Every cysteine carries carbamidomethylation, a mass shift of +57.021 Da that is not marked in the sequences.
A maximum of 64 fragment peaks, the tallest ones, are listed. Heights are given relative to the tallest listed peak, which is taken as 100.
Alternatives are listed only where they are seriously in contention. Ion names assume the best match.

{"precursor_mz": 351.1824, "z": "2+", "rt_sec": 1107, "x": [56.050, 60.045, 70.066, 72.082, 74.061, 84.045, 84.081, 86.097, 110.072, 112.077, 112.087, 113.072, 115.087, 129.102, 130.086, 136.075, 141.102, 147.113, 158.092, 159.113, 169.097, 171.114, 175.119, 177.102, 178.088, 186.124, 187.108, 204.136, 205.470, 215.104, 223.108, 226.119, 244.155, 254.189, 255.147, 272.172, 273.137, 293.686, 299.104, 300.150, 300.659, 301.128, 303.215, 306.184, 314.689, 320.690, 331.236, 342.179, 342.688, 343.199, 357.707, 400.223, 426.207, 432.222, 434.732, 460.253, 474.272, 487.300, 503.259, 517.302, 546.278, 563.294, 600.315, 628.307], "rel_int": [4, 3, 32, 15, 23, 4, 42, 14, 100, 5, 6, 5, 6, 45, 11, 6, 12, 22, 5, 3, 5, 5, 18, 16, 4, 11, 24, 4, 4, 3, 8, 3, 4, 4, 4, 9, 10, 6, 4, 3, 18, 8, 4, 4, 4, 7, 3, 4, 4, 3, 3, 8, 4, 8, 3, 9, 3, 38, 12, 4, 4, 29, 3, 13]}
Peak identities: 70.07 is imm P, 74.06 is a1, 175.12 is y1, 300.66 is y6²⁺, 503.26 is y5, 432.22 is y4, 112.09 is imm R-NH3, 158.09 is y1-NH3, 171.11 is a2, 342.18 is p-H2O²⁺, 84.05 is imm E-H2O, 600.32 is y6
Candidate: TPAAGER (0.95)
Calculated monoisotopic mass: 700.3504 Da
Mass error: -0.2 ppm
Explained intensity: 19%
Bond coverage: 4 of 6
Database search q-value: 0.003
Taxon: Homo sapiens
Neutral mass: 700.350 Da
Residues whose order the peaks leave open: A4-E6

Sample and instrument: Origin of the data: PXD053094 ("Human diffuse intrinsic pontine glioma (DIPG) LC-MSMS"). Sample source (organism): Homo sapiens. Experimental condition: material: anti-Flag immunoprecipitate from whole-cell lysate; extract: Flag affinity pull-down, SDS-PAGE gel bands. Cleavage enzyme: trypsin. Peptides were fragmented with HCD and the spectra were recorded on Q Exactive HF.